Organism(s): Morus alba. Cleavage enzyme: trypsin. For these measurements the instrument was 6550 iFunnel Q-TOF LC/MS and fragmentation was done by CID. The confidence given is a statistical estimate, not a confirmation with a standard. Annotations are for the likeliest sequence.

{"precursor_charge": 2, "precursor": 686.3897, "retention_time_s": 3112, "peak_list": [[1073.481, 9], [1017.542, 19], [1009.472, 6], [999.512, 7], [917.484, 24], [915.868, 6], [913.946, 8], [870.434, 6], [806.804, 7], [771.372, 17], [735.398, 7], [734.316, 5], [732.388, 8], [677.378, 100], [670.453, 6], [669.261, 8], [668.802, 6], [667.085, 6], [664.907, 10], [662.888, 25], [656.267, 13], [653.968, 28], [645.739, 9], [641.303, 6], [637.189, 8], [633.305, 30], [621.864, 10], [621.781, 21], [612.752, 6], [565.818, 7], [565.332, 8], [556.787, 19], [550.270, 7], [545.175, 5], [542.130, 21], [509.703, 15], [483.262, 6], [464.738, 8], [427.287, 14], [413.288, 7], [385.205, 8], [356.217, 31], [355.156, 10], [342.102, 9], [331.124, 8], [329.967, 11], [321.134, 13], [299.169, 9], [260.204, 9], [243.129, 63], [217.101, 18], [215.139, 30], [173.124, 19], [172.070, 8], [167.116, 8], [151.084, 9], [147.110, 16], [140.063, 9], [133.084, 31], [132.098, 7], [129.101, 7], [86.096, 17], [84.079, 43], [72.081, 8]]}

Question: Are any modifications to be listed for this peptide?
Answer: No.

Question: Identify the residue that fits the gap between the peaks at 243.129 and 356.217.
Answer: Gap of 113.088 observed, consistent with residue mass 113.084 for leucine or isoleucine (L/I).

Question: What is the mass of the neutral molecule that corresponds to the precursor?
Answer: 1370.765 Da. Working: subtract the proton mass 1.00728 from the m/z, then multiply by 2.

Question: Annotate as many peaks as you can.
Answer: 147.110 y1+; 732.388 y6+; 917.484 y8+; 565.332 y10++; 621.864 y11++; 243.129 b2+; 356.217 b3+; 870.434 b8+; 999.512 b9+; 556.787 b10++; 129.101 y1-H2O+; 215.139 a2+; 677.378 parent-H2O++; 72.081 V immonium; 84.079 K-NH3 immonium; 86.096 L/I immonium

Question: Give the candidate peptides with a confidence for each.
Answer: ELLVGKDDELLK
How sure: 99%

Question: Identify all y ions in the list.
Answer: y1, y6, y8, y10 and y11.